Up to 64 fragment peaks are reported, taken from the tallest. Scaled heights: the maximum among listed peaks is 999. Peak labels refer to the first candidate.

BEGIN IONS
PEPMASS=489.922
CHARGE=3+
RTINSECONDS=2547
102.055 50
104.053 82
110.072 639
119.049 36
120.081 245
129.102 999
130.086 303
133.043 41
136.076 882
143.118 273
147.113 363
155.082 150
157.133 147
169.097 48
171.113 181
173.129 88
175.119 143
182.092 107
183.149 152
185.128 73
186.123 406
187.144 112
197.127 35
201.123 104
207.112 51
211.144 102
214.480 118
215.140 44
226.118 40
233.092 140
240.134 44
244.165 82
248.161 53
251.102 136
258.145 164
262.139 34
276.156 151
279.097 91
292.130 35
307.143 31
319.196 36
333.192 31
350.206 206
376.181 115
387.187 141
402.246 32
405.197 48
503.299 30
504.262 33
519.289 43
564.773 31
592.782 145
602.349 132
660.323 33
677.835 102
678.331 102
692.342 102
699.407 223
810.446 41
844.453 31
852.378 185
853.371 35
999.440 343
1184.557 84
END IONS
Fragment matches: y1 +K at 147.11 | y2 +E at 276.16 | y3 +E at 405.20 | y4 +V at 504.26 | y6 +ST at 692.34 | y7 +C(cam) at 852.38 | y8 +F at 999.44 | y10 +GK at 1184.56 | y10^2+ at 592.78 | y12^2+ +GI at 677.84 | b2 +IG at 171.11 | y1-H2O at 129.10 | y1-NH3 at 130.09 | y2-H2O at 258.15 | y3-H2O at 387.19 | a2 at 143.12 | internal GKF at 333.19 | imm E at 102.06 | imm F at 120.08 | imm C(cam) at 133.04 | y12^2+ 13C at 678.33
Best candidate: IGIGKFC(cam)STVEEK [confident]
Modifications: carbamidomethylation on C7; Chemical formula: C64H106N16O21S; Theoretical neutral mass: 1466.7439 Da; Explained intensity: 44%; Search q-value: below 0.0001; From protein: VWFA domain-containing protein (DPMN_143807, A0A9D4JKC9); Residues: 186-198; Organism: Dreissena polymorpha; Observed mass: 1466.744 Da; Residues the ladder does not order: G4-K5, S8-T9

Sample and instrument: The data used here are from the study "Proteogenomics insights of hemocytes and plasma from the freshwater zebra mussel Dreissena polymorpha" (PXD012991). The specimen is from Dreissena polymorpha. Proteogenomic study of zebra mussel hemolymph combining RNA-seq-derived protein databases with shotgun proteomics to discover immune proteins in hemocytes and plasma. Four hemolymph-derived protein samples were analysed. Protease used: trypsin. Instrument for these spectra: Q Exactive.